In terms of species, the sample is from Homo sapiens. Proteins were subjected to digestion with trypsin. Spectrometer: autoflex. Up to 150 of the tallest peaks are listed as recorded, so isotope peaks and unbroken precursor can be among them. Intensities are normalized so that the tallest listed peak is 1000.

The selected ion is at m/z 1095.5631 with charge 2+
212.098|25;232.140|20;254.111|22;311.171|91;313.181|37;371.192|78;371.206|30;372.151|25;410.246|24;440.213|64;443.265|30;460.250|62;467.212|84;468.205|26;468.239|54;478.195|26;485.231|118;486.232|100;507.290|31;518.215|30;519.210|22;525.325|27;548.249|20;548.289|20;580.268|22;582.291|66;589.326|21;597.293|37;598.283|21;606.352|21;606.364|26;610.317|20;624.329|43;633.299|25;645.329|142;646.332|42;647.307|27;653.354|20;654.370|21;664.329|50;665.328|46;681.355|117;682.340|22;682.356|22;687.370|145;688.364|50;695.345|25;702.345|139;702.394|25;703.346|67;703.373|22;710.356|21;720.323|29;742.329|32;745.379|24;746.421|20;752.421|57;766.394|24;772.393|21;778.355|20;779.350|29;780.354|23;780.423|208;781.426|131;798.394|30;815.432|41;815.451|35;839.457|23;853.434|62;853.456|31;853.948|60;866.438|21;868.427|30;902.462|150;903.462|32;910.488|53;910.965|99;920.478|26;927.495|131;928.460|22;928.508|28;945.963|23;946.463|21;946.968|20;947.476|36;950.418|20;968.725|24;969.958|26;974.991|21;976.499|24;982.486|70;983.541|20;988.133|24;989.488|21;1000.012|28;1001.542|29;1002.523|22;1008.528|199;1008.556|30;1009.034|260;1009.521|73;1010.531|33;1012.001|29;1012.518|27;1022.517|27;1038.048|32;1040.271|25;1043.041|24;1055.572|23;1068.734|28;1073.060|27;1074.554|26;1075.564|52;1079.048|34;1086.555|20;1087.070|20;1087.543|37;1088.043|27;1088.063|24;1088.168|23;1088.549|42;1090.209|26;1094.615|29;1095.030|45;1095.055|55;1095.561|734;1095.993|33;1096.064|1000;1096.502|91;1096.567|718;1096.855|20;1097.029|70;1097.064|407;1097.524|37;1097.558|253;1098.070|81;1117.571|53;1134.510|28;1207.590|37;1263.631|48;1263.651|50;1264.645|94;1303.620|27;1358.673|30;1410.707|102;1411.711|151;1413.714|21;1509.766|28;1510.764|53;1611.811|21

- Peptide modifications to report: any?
  Modifications to report: none.

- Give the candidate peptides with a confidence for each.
  SSPVNPVVFFDVSIGGQEVGR
Est. probability: 0.99

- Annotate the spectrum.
  232.14  y2
460.25  y4
645.33  y6
702.35  y7
815.43  y8
902.46  y9
1001.54  y10
1263.63  y12
1410.71  y13
1509.77  y14
853.46  y16++
910.49  y17++
1008.53  y19++
371.19  b4
485.23  b5
582.29  b6
681.36  b7
780.42  b8
927.50  b9
1074.55  b10
798.39  y8-NH3
983.54  y10-H2O
1000.01  y19-NH3++
1043.04  y20-H2O++
254.11  b3-H2O
468.21  b5-NH3
664.33  b7-NH3
1358.67  b13-NH3
1086.56  p-H2O++
1095.56  p++
311.17  PVN internal
372.15  GGQE internal
443.27  PVVF internal
507.29  PVNPV internal
606.36  PVNPVV internal
646.33  y6 13C
682.36  b7 13C
703.35  y7 13C
781.43  b8 13C
903.46  y9 13C
1009.03  y19++ 13C
1096.06  p++ 13C
1096.57  p++ 13C2
1097.06  p++ 13C3
1411.71  y13 13C

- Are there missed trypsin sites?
  None.

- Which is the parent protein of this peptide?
  Peptidyl-prolyl cis-trans isomerase H (PPIH, O43447), residues 6 to 26.

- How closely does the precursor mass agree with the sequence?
  The error is 0.0 ppm, given a calculated m/z of 1095.5631.